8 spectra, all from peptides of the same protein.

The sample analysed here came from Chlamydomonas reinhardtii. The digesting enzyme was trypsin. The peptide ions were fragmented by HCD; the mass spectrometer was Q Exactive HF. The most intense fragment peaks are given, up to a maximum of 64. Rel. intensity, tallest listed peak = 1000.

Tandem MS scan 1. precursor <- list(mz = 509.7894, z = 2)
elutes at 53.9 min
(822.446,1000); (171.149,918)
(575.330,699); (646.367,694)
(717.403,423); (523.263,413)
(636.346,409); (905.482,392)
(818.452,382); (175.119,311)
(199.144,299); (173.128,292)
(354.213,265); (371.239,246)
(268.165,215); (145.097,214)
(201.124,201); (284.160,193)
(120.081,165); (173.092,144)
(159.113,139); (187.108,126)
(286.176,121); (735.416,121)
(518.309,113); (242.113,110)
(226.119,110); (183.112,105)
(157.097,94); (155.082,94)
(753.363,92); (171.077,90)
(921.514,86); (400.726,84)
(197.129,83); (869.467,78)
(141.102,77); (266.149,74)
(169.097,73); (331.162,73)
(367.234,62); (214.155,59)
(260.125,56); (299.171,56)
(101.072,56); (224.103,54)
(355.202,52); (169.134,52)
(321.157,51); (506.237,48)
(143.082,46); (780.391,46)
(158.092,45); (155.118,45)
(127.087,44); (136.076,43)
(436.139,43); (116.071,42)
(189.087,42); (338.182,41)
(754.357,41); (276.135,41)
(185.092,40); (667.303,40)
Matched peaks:
y_1 175.12
y_3 371.24
y_4 518.31
y_5 575.33
y_6 646.37
y_7 717.40
y_8 818.45
y_9 905.48
b_2 201.12
y_1-NH3 158.09
y_3-NH3 354.21
y_8-H2O²⁺ 400.73
b_2-H2O 183.11
b_3-H2O 284.16
b_4-H2O 355.20
a_2 173.13
AA internal 143.08
TA-CO internal 145.10
TA-H2O internal 155.08
PV-CO internal 169.13
ST-H2O internal 171.08
TA internal 173.09
ST internal 189.09
PV internal 197.13
STA-H2O internal 242.11
STA internal 260.13
AGF internal 276.14
STAA internal 331.16
immonium F 120.08
Match: ISTAAGFPVR
Certainty: secure, 99%

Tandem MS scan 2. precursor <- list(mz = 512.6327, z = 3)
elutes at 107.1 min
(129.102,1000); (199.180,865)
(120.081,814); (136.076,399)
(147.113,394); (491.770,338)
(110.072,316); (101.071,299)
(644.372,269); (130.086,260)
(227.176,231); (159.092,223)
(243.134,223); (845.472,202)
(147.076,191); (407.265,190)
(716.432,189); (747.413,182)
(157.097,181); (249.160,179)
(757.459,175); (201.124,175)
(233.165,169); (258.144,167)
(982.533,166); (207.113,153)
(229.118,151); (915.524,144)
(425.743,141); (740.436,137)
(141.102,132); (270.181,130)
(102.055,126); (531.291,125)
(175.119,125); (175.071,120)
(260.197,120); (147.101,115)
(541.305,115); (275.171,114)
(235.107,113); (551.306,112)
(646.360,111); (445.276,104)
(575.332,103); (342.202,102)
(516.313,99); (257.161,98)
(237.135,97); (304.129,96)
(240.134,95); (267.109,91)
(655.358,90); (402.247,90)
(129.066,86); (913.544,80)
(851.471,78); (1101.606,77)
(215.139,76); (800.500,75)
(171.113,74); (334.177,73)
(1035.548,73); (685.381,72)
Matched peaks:
y_1 147.11
y_2 275.17
y_4 445.28
y_5 516.31
y_7 716.43
y_8 845.47
y_9 982.53
y_9²⁺ 491.77
y_10²⁺ 541.31
y_12²⁺ 655.36
b_2 227.18
y_1-H2O 129.10
y_1-NH3 130.09
y_2-H2O 257.16
y_2-NH3 258.14
y_12-H2O²⁺ 646.36
a_2 199.18
LEV internal 342.20
immonium Q 101.07
immonium E 102.06
immonium H 110.07
Match: LLEVVHESLAGLQK
Certainty: secure, 99%

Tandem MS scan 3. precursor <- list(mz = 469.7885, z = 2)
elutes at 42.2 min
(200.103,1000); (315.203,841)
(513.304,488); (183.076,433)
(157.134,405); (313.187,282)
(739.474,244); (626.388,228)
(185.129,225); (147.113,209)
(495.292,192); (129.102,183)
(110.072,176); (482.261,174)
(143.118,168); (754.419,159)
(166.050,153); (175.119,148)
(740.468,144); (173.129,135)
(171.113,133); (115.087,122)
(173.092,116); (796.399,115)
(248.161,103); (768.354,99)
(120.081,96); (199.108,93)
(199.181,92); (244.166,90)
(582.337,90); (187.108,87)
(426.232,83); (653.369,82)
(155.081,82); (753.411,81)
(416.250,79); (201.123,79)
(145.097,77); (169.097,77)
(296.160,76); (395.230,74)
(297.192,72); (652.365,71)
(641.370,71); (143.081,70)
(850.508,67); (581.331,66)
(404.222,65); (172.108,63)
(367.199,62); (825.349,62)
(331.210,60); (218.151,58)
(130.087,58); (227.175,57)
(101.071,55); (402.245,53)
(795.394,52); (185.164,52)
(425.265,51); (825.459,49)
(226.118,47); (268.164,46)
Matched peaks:
y_1 147.11
y_2 218.15
y_3 315.20
y_4 416.25
y_5 513.30
y_6 626.39
y_7 739.47
b_2 200.10
b_3 313.19
y_1-H2O 129.10
y_1-NH3 130.09
y_2-NH3 201.12
y_3-H2O 297.19
y_5-H2O 495.29
y_8-NH3 850.51
y_8-H2O²⁺ 425.27
b_2-NH3 183.08
b_3-NH3 296.16
a_2 172.11
PA internal 169.10
PT-CO internal 171.11
PT internal 199.11
LL-CO internal 199.18
LL internal 227.18
PTPA internal 367.20
immonium Q 101.07
Match: AQLLPTPAK
Certainty: secure, 99%

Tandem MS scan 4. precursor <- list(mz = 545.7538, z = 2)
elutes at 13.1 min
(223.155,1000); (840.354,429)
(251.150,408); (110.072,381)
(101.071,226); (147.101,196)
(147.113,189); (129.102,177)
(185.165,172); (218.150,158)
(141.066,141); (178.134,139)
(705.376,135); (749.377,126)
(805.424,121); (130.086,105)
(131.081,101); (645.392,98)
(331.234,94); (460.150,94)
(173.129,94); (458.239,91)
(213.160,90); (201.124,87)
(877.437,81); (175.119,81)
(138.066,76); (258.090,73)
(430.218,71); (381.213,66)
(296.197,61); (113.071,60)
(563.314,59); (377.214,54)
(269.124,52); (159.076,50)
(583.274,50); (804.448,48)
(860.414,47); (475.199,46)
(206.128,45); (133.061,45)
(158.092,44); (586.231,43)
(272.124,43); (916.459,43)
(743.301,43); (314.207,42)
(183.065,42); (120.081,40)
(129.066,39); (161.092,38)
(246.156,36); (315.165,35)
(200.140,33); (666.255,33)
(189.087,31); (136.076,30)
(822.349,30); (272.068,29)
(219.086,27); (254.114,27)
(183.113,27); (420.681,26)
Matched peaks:
y_1 147.11
y_3 381.21
y_5 583.27
y_6 743.30
y_7 840.35
y_7²⁺ 420.68
b_2 251.15
y_1-H2O 129.10
y_1-NH3 130.09
y_7-H2O 822.35
a_2 223.16
PC[+57.0215] internal 258.09
PC[+57.0215]SD internal 460.15
immonium H 110.07
immonium F 120.08
Match: HIPC[+57.0215]SDSFK
Certainty: secure, 99%

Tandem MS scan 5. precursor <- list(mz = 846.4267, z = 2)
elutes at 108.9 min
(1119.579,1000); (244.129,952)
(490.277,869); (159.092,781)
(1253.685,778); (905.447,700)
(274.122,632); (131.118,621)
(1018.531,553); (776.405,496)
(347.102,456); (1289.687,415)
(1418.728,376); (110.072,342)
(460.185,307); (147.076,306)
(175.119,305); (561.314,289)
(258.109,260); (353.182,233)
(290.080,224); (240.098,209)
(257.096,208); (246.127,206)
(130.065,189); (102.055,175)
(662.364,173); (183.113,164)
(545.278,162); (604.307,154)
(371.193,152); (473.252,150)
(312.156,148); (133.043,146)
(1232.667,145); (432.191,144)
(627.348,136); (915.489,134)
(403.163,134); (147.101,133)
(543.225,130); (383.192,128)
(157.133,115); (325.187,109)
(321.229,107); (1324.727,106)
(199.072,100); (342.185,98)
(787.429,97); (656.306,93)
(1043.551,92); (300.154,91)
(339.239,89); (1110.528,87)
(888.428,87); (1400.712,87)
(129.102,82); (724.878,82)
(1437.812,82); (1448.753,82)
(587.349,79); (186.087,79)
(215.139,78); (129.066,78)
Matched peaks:
y_1 175.12
y_4 490.28
y_5 561.31
y_6 662.36
y_7 776.41
y_8 905.45
y_9 1018.53
y_10 1119.58
y_11 1232.67
y_12 1289.69
y_13 1418.73
b_2 274.12
b_3 403.16
b_4 460.19
y_4-NH3 473.25
y_8-NH3 888.43
y_13-H2O 1400.71
b_6-H2O 656.31
a_2 246.13
a_4 432.19
LT internal 215.14
C[+57.0215]E internal 290.08
EGL internal 300.15
C[+57.0215]EG internal 347.10
immonium E 102.06
immonium C(cam) 133.04
Match: LC[+57.0215]EGLTLENTAPAFR
Certainty: secure, 99%

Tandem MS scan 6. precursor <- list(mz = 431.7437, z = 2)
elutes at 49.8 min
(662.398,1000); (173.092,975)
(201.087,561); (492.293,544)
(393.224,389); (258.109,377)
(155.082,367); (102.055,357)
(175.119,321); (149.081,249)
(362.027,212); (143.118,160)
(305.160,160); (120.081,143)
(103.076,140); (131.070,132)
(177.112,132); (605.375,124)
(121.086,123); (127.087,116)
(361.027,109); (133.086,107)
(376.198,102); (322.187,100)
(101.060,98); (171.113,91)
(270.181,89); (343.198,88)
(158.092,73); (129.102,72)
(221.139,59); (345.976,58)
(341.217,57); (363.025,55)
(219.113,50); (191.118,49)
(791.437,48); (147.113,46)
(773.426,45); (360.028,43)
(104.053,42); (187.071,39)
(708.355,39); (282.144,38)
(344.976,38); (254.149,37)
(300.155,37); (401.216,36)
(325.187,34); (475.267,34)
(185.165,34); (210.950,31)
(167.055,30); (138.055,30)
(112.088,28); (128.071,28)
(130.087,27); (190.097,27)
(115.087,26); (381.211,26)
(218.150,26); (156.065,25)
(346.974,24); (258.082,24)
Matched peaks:
y_1 175.12
y_2 322.19
y_3 393.22
y_4 492.29
y_5 605.38
y_6 662.40
y_7 791.44
b_2 201.09
b_3 258.11
y_1-NH3 158.09
y_2-NH3 305.16
y_3-NH3 376.20
y_4-NH3 475.27
y_7-H2O 773.43
a_2 173.09
GL-CO internal 143.12
GL internal 171.11
EG internal 187.07
AF-CO internal 191.12
AF internal 219.11
GLV internal 270.18
EGL-H2O internal 282.14
EGL internal 300.16
GLVA internal 341.22
immonium E 102.06
immonium R-NH3 112.09
immonium F 120.08
Match: AEGLVAFR
Certainty: secure, 99%

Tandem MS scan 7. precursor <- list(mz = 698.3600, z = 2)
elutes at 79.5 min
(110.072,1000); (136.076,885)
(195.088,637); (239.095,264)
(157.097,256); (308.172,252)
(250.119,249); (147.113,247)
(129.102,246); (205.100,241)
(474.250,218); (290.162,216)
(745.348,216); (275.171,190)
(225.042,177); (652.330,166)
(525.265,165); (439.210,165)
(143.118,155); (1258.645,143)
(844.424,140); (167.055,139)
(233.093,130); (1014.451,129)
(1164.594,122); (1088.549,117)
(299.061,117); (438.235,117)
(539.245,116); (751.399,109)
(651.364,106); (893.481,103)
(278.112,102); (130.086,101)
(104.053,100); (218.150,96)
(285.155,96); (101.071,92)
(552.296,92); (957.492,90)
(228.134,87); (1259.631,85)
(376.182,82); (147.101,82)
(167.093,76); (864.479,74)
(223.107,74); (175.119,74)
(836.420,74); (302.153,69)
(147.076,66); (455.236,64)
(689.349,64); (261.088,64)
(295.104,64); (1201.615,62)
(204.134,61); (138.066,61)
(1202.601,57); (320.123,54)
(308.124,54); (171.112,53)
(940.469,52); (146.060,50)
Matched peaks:
y_1 147.11
y_2 218.15
y_3 275.17
y_4 438.24
y_5 525.27
y_7 745.35
y_8 844.42
y_9 957.49
y_10 1088.55
y_11 1201.62
y_12 1258.65
b_2 195.09
b_3 308.17
b_4 439.21
b_5 552.30
b_6 651.36
y_1-H2O 129.10
y_1-NH3 130.09
b_3-H2O 290.16
b_9-H2O 940.47
a_2 167.09
precursor-H2O²⁺ 689.35
GL-CO internal 143.12
VG internal 157.10
GL internal 171.11
GLM internal 302.15
GYS internal 308.12
immonium M 104.05
immonium H 110.07
immonium Y 136.08
Match: HGLMLVGYSYGAK
Certainty: secure, 99%

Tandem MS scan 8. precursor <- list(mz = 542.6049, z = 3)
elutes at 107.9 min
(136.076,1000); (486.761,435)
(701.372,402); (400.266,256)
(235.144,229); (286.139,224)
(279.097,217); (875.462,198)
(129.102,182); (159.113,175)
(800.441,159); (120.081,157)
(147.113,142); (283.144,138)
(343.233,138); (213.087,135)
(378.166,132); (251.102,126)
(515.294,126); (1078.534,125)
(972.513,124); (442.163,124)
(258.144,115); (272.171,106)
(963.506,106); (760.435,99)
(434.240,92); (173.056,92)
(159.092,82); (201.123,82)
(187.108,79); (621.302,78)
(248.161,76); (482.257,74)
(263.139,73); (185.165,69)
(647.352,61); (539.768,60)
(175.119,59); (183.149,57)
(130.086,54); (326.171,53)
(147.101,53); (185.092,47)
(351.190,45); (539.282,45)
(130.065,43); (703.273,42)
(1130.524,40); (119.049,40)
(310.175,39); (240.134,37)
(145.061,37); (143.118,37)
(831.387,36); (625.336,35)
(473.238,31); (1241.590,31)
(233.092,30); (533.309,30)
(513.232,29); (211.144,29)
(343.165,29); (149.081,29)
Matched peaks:
y_1 175.12
y_2 272.17
y_3 400.27
y_4 515.29
y_5 701.37
y_5²⁺ 351.19
y_6 800.44
y_7 963.51
y_7²⁺ 482.26
y_8 1078.53
y_8²⁺ 539.77
y_9 1241.59
y_9²⁺ 621.30
b_2 173.06
b_3 286.14
a_2 145.06
a_3 258.14
VY-CO internal 235.14
YD-CO internal 251.10
VY internal 263.14
YD internal 279.10
VYD internal 378.17
YDY internal 442.16
immonium Y 136.08
immonium W 159.09
Match: DGLVYDYVWDKPR
Certainty: secure, 99%

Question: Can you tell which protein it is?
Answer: Dynein axonemal heavy chain 7 (CHLRE_05g244250v5, A0A2K3DSC5).